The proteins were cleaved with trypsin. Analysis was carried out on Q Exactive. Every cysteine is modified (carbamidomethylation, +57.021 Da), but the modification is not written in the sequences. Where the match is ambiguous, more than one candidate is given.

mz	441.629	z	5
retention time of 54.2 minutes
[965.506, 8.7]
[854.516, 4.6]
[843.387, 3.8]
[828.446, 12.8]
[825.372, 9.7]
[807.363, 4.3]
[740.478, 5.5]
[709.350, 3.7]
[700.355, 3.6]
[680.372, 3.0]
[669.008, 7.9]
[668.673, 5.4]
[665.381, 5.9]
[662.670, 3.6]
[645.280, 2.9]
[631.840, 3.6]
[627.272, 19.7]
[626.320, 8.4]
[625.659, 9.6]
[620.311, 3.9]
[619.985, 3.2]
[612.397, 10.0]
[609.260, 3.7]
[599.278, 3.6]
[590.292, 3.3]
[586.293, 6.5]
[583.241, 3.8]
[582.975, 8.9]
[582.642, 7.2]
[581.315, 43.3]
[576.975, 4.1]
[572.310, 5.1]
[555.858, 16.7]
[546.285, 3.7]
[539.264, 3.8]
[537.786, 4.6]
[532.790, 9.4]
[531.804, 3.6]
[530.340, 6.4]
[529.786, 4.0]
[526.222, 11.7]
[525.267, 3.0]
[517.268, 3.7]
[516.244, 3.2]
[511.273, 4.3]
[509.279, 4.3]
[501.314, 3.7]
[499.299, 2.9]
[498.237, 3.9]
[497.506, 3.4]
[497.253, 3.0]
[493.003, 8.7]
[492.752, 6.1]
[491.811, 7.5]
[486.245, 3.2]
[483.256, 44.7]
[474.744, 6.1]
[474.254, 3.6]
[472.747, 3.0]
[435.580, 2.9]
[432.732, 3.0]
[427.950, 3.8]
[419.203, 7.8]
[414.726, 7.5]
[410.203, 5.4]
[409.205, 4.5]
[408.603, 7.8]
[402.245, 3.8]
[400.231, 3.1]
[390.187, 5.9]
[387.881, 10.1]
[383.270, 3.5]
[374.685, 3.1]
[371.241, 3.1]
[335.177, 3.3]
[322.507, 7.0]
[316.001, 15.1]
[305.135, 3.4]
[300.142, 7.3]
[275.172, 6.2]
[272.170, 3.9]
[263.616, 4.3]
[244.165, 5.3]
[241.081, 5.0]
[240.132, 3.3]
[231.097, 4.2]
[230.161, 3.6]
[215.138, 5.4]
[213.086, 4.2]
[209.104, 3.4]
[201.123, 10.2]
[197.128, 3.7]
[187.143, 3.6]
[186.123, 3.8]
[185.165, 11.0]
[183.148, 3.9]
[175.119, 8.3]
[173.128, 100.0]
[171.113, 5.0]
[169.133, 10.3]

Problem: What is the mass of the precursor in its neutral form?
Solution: It is 2203.109 Da, since (m/z − 1.00728) × 5 gives that value.

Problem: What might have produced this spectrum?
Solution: SLEEERTPTPVHYRPHGAK (prob. 99%)

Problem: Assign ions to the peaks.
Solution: [(169.133, "PV-CO internal"), (173.128, "a2+"), (197.128, "PV internal"), (201.123, "b2+"), (275.172, "y3+"), (322.507, "y8+++"), (387.881, "y10+++"), (414.726, "y7++"), (474.744, "y8-NH3++"), (483.256, "y8++"), (497.253, "PVHY internal"), (509.279, "y5+"), (516.244, "EERT internal"), (532.790, "y9++"), (581.315, "y10++"), (582.642, "y15+++"), (582.975, "y15+++ M+1"), (620.311, "b11++"), (625.659, "y16+++"), (631.840, "y11++"), (665.381, "y6+"), (668.673, "y17+++"), (669.008, "y17+++ M+1"), (680.372, "y12++"), (828.446, "y7+"), (965.506, "y8+")]